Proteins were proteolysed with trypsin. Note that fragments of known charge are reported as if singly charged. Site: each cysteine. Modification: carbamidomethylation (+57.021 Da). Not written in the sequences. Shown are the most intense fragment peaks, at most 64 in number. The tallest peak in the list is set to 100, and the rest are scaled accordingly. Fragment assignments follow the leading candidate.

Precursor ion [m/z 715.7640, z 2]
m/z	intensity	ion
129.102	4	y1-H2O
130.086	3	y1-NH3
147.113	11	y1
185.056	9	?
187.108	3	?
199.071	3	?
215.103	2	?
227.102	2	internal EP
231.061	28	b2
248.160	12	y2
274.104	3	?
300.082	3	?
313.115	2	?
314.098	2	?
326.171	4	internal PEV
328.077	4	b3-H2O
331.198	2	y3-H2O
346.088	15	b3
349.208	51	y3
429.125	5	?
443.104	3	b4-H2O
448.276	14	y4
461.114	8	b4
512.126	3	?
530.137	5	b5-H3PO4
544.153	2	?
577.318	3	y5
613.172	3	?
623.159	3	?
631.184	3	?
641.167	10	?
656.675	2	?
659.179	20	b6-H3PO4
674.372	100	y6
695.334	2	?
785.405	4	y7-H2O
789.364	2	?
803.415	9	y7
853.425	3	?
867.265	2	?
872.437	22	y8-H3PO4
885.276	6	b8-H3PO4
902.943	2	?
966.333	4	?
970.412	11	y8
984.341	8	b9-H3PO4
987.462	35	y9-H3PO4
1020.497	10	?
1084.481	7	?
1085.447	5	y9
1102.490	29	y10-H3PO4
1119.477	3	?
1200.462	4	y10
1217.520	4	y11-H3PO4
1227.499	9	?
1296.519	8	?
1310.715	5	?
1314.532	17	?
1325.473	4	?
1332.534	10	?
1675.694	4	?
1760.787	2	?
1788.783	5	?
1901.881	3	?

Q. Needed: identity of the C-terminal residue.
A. K (lysine).

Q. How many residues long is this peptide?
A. 12 residues long.

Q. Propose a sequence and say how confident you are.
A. DDDDS[Phospho]EPEVTTK
Confidence in the match: 0.99
Not ruled out: none in contention

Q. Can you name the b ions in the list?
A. b2, b3 and b4.

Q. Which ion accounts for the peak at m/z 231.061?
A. What appears at m/z 231.061 is b2, namely the first 2 residues (DD), charge 1+.

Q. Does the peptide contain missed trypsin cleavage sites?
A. Count: 0.

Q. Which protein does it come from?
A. Uncharacterized protein (A0A913WWE5), residues 2802 to 2813.